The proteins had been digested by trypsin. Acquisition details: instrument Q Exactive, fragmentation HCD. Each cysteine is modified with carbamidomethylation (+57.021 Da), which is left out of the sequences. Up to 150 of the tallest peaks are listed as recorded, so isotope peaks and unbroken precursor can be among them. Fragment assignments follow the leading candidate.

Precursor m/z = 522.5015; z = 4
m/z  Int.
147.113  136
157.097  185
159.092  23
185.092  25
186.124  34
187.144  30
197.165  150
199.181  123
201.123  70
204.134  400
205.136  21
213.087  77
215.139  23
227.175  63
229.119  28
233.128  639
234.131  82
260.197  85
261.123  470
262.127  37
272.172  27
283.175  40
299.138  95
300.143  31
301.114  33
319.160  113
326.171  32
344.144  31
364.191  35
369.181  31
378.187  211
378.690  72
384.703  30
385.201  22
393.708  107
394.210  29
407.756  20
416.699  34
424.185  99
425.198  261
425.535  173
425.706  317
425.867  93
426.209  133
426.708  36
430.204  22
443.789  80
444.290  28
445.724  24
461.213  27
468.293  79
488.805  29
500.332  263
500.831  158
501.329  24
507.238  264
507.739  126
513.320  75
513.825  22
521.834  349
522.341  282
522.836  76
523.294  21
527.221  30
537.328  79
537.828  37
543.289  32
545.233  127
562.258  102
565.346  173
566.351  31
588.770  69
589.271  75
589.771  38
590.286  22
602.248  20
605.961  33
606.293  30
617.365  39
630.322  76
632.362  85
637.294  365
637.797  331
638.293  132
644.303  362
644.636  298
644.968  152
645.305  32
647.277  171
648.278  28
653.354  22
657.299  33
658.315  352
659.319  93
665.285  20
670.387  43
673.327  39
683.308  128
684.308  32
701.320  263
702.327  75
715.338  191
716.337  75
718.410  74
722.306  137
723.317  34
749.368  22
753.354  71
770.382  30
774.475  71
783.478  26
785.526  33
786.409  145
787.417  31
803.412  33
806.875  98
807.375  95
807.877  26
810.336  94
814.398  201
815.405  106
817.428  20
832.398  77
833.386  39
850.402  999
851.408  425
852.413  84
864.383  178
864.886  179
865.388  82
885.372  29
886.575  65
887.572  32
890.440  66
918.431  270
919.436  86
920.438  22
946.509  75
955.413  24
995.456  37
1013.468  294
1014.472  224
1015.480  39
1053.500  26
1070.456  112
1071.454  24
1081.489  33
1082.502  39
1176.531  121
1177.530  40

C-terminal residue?
K, lysine.

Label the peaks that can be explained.
147.11 → y1 +K
204.13 → y2 +G
319.16 → y3 +D
590.29 → y5 +RD
753.35 → y6 +Y
850.40 → y7 +P
425.71 → y7++
1013.47 → y8 +Y
507.24 → y8++
1176.53 → y9 +Y
588.77 → y9++
637.29 → y10++ +P
425.20 → y10+++
605.96 → y15+++
644.30 → y16+++ +D
157.10 → b2 +GV
701.32 → b7
814.40 → b8 +L
186.12 → y2-H2O
832.40 → y7-H2O
416.70 → y7-H2O++
995.46 → y8-H2O
683.31 → b7-H2O
673.33 → a7
786.41 → a8
187.14 → internal-TL-CO
215.14 → internal-TL
233.13 → internal-PY-CO
261.12 → internal-PY
424.19 → internal-PYY
430.20 → internal-DRGT
647.28 → internal-PYRDD
205.14 → y2 13C
234.13 → internal-PY-CO 13C
262.13 → internal-PY 13C
425.54 → y10+++ 13C
425.87 → y10+++ 13C2
426.21 → y7++ 13C
426.71 → y7++ 13C2
507.74 → y8++ 13C
589.27 → y9++ 13C
589.77 → y9++ 13C2
606.29 → y15+++ 13C
637.80 → y10++ 13C
638.29 → y10++ 13C2
644.64 → y16+++ 13C
644.97 → y16+++ 13C2
645.31 → y16+++ 13C3
648.28 → internal-PYRDD 13C
684.31 → b7-H2O 13C
702.33 → b7 13C
787.42 → a8 13C
815.41 → b8 13C
851.41 → y7 13C
852.41 → y7 13C2
1014.47 → y8 13C
1015.48 → y8 13C2
1177.53 → y9 13C

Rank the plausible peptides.
#1 GVDDRGTLPYYPYRDDGK	0.99

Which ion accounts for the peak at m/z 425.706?
Ion: y7++. m/z: 425.706. Corresponds to the last 7 residues (PYRDDGK), charge 2+.

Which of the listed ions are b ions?
b2, b7 and b8.

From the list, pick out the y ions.
y1, y2, y3, y5, y6, y7, y8, y9, y10, y15 and y16.

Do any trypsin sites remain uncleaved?
Number missed: 2, directly after R5 and R14.